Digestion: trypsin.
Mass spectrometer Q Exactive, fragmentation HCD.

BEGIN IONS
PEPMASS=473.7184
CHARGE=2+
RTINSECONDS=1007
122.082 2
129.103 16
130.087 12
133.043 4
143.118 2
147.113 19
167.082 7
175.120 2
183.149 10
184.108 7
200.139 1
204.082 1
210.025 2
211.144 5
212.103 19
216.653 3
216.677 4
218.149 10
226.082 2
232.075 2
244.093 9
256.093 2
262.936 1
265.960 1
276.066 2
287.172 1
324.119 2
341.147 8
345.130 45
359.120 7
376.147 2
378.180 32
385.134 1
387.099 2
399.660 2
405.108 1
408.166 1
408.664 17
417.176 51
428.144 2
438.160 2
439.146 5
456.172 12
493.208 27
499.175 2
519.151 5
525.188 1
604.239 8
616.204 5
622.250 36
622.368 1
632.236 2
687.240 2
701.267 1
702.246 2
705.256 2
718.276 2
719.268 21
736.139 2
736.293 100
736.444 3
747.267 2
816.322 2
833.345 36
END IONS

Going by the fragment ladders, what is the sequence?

The precursor ion at m/z 473.7184 carries charge 2+, so its neutral mass is 945.422 Da.

With water plus a proton (19.018) as the starting point, the y ladder from the C-terminus reads:
y1 147.113: +128.095 = K
y2 218.149: +71.036 = A
y3 378.180: +160.031 = C(+57.02)
y4 493.208: +115.028 = D
y5 622.250: +129.042 = E
y6 736.293: +114.043 = N
y7 833.345: +97.052 = P
From the last y ion to the whole peptide (MH+): 113.08 = L/I

The match is LPNEDC(cam)AK (calculated mass 945.423 Da). Telling L from I takes more than these masses.

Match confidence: 0.99
Ions assigned: 147.113 -> y1; 218.149 -> y2; 378.180 -> y3; 493.208 -> y4; 622.250 -> y5; 736.293 -> y6; 833.345 -> y7; 417.176 -> y7^2+; 211.144 -> b2; 129.103 -> y1-H2O; 130.087 -> y1-NH3; 200.139 -> y2-H2O; 604.239 -> y5-H2O; 718.276 -> y6-H2O; 719.268 -> y6-NH3; 816.322 -> y7-NH3; 408.664 -> y7-NH3^2+; 183.149 -> a2; 184.108 -> internal PN-CO; 204.082 -> internal C(cam)A-CO; 212.103 -> internal PN; 226.082 -> internal NE-H2O; 232.075 -> internal C(cam)A; 244.093 -> internal NE; 276.066 -> internal DC(cam); 341.147 -> internal PNE; 359.120 -> internal NED; 387.099 -> internal EDC(cam)-H2O; 405.108 -> internal EDC(cam); 456.172 -> internal PNED; 519.151 -> internal NEDC(cam); 616.204 -> internal PNEDC(cam); 687.240 -> internal PNEDC(cam)A; 133.043 -> imm(C(cam))